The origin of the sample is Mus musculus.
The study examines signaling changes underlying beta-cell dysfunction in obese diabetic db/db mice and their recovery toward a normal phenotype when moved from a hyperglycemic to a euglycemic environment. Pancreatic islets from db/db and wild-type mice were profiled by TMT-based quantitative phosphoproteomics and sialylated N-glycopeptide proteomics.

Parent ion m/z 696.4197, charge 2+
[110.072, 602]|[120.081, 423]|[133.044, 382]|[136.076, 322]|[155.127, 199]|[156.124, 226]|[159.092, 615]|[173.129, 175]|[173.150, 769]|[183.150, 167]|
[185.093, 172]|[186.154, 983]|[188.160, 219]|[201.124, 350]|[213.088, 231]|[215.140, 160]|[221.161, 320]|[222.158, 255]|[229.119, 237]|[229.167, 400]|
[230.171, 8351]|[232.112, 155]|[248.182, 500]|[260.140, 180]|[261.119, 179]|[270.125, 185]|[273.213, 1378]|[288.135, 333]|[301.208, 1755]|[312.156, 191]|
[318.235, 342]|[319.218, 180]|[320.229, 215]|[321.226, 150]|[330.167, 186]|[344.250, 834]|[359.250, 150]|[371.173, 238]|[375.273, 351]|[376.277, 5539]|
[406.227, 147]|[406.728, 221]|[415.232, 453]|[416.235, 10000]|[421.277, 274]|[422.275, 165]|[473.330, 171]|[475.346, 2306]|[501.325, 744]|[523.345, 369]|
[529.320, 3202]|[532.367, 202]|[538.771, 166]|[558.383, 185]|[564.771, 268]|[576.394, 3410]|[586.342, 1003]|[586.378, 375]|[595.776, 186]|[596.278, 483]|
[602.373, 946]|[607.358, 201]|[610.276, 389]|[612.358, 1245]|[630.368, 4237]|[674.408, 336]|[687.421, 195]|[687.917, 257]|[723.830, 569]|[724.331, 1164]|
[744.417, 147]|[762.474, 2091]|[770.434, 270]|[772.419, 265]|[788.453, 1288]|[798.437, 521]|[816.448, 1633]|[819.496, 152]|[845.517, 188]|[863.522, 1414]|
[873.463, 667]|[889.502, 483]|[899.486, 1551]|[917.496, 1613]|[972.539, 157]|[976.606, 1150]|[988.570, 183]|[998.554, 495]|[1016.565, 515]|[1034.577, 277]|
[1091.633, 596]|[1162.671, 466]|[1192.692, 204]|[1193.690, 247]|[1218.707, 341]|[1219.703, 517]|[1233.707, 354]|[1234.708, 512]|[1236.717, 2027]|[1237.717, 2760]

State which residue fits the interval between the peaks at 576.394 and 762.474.
The gap is 186.080, which matches tryptophan (W), residue mass 186.079.

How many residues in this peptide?
8 residues long.

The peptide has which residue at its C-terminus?
Lysine, i.e. K.

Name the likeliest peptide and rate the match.
(tmt)-AN(deam)LTWTVK(tmt) (0.99)

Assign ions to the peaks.
y1 = 376.277; y2 = 475.346; y3 = 576.394; y4 = 762.474; y5 = 863.522; y6 = 976.606; y7 = 1091.633; b1 = 301.208; b2 = 416.235; b3 = 529.320; b4 = 630.368; b5 = 816.448; b6 = 917.496; b7 = 1016.565; y1-NH3 = 359.250; y3-H2O = 558.383; y5-H2O = 845.517; b4-H2O = 612.358; b5-H2O = 798.437; b6-H2O = 899.486; b7-H2O = 998.554; a1 = 273.213; a3 = 501.325; a4 = 602.373; a5 = 788.453; a6 = 889.502; a7 = 988.570; parent-H2O^2+ = 687.421; TV-CO internal = 173.129; TV internal = 201.124; LT internal = 215.140; N(deam)L internal = 229.119; TW-CO internal = 260.140; TW-H2O internal = 270.125; TW internal = 288.135; N(deam)LT-H2O internal = 312.156; N(deam)LT internal = 330.167; imm(W) = 159.092; whole tag = 230.171; parent-H2O^2+ isotope = 687.917

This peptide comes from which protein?
Lysosomal alpha-mannosidase (Man2b1, O09159), residues 366 to 373.

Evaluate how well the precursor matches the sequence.
The calculated m/z comes out at 696.4186, for an error of +1.6 ppm.

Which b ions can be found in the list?
b1, b2, b3, b4, b5, b6 and b7.

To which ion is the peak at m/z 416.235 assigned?
The peak at m/z 416.235 is the ion b2, which here means the first 2 residues (AN), charge 1+.